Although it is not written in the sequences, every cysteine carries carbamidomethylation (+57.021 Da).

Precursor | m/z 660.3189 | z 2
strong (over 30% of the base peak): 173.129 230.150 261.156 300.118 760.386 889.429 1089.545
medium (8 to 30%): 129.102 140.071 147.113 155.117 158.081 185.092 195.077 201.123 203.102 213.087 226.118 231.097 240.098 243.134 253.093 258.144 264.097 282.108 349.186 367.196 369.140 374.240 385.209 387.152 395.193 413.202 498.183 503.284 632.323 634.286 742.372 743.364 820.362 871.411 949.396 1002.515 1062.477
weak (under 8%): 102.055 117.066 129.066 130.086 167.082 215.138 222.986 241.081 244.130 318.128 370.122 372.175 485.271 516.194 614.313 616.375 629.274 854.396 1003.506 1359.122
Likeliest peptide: ETSIEQEELNK (confidence 99%)
Formula: C54H90N14O24
Monoisotopic mass: 1318.6252 Da
Precursor error: -1.5 ppm
Explained intensity: 62%
Backbone bonds with an ion: 9 of 10
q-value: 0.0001
Ions assigned:
102.06: a_1+
129.10: y_1-H2O+
130.09: y_1-NH3+
147.11: y_1+
173.13: internal SI-CO
201.12: internal SI
203.10: a_2+
213.09: b_2-H2O+
215.14: internal IE-CO
231.10: b_2+
243.13: internal IE
244.13: y_2-NH3+
261.16: y_2+
300.12: b_3-H2O+
318.13: b_3+
369.14: internal EQE-H2O
372.18: y_6-NH3++
374.24: y_3+
387.15: internal EQE
413.20: b_4-H2O+
485.27: y_4-H2O+
503.28: y_4+
516.19: internal EQEE
614.31: y_5-H2O+
632.32: y_5+
742.37: y_6-H2O+
743.36: y_6-NH3+
760.39: y_6+
871.41: y_7-H2O+
889.43: y_7+
1002.52: y_8+
1089.55: y_9+

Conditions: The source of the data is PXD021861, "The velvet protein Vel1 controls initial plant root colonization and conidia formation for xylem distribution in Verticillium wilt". The analysed material came from Verticillium dahliae JR2. Experimental condition: strain: JR2; material: mycelium; medium: potato dextrose medium; time: 72 h growth; extract: GFP-Trap affinity pull-down. Proteins were digested with trypsin. Data acquired on Q Exactive HF. Fragment m/z values are singly charged equivalents where a charge could be assigned, and as recorded otherwise.